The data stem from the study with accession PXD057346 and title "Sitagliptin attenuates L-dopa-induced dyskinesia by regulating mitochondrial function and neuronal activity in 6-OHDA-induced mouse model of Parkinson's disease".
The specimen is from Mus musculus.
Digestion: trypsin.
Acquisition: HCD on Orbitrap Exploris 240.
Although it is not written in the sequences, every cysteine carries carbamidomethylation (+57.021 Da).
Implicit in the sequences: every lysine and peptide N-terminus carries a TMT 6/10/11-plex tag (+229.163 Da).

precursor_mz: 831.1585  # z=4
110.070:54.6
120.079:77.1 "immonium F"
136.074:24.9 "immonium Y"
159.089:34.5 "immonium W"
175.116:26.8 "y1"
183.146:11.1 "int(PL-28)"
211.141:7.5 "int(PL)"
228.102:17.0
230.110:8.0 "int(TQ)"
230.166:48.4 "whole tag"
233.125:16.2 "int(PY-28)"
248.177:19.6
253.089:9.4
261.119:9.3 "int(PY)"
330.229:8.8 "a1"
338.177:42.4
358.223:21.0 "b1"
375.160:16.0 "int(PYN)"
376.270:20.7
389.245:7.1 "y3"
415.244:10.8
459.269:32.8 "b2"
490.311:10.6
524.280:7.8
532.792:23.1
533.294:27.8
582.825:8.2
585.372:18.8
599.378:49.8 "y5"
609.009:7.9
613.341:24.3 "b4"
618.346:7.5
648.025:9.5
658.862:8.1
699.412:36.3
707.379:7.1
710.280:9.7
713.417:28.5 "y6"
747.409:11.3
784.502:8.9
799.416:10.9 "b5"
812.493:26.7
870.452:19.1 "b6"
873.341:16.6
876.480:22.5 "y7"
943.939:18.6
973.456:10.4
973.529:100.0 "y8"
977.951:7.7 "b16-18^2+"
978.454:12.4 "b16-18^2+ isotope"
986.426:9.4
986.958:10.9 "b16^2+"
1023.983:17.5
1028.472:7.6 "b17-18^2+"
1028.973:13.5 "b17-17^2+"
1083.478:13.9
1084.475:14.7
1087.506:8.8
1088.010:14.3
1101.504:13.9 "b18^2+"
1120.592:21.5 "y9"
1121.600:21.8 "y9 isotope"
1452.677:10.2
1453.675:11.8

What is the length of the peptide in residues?
It has 27 residues.

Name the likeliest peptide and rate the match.
1) QTPGWAWEDRPSSTGSTQFPYNPLTIR - 99%

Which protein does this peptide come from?
Nuclear receptor corepressor 1 (Ncor1, Q60974), residues 2378 to 2404.